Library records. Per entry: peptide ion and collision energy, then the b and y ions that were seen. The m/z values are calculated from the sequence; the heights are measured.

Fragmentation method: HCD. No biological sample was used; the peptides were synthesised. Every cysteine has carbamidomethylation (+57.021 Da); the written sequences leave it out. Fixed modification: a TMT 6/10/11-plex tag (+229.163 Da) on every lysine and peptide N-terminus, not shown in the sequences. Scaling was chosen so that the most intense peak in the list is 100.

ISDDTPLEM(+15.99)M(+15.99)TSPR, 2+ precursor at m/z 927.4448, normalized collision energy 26
175.119 5 (y1)
272.172 8 (y2)
343.254 41 (b1)
359.204 9 (y3)
430.286 8 (b2)
460.251 5 (y4)
545.313 62 (b3)
607.287 2 (y5)
660.340 100 (b4)
754.322 9 (y6)
761.388 32 (b5)
971.525 8 (b7)
1093.502 13 (y9)
1100.567 23 (b8)
1194.549 33 (y10)
1247.603 5 (b9)
1309.576 18 (y11)
1424.603 3 (y12)
1511.635 16 (y13)
1582.718 3 (b12)

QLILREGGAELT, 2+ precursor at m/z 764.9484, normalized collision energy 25
120.066 2 (y1)
233.150 8 (y2)
358.229 26 (b1)
362.192 1 (y3)
471.313 14 (b2)
491.816 11 (b6++)
520.327 3 (b7++)
548.837 2 (b8++)
648.877 84 (b10++)
676.315 1 (y7)
697.481 6 (b4)
705.419 100 (b11++)
832.416 3 (y8)
853.582 2 (b5)
945.500 4 (y9)
982.625 1 (b6)
1058.584 4 (y10)
1167.705 1 (b9)
1171.668 7 (y11)
1296.747 2 (b10)

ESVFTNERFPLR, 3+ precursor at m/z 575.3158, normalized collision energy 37
175.119 100 (y1)
193.132 3 (y3++)
288.203 3 (y2)
344.716 27 (y5++)
359.213 17 (b1)
385.256 35 (y3)
409.238 6 (y6++)
446.245 35 (b2)
466.259 4 (y7++)
516.783 4 (y8++)
532.324 41 (y4)
545.313 91 (b3)
590.317 6 (y9++)
596.812 48 (b8++)
639.851 6 (y10++)
670.346 24 (b9++)
683.367 31 (y11++)
688.425 4 (y5)
692.382 47 (b4)
718.872 18 (b10++)
775.414 58 (b11++)
793.429 15 (b5)
907.472 10 (b6)
931.511 1 (y7)
1032.558 2 (y8)
1036.515 9 (b7)
1179.627 1 (y9)
1192.616 2 (b8)
1365.727 4 (y11)